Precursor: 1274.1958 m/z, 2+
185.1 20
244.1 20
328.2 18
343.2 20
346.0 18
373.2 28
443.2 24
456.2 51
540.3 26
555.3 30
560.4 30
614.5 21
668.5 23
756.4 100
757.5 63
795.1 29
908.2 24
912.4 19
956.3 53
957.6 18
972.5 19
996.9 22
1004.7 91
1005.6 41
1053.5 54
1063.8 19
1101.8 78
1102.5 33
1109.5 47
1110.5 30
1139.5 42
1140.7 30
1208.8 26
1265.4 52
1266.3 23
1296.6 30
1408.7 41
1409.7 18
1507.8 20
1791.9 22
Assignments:
185.1,a2
456.2,b4
555.3,b5
560.4,y4
668.5,b6
756.4,y6
757.5,y6 isotope
912.4,b8
972.5,y8
996.9,y17^2
1109.5,y9
1110.5,y9 isotope
1139.5,b10
1140.7,b10 isotope
1208.8,y10
1265.4,precursor-H2O^2
1408.7,y12
1409.7,y12 isotope
1507.8,y13
1791.9,b16
ID: VIQDVLEDKVLSVHTDPVHLYK (confidence 98%)
Modifications: none | Elemental formula: C116H187N29O35 | Calculated mass: 2546.3744 Da | Explained intensity: 51% | Bond coverage: 11 of 21 | Observed mass: 2546.377 Da

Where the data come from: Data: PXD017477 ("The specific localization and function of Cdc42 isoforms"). Species sampled: Homo sapiens. Digest: trypsin. Fragmentation: HCD; instrument: Orbitrap Fusion. Fragments were measured at unit resolution, so match them within 0.5 m/z.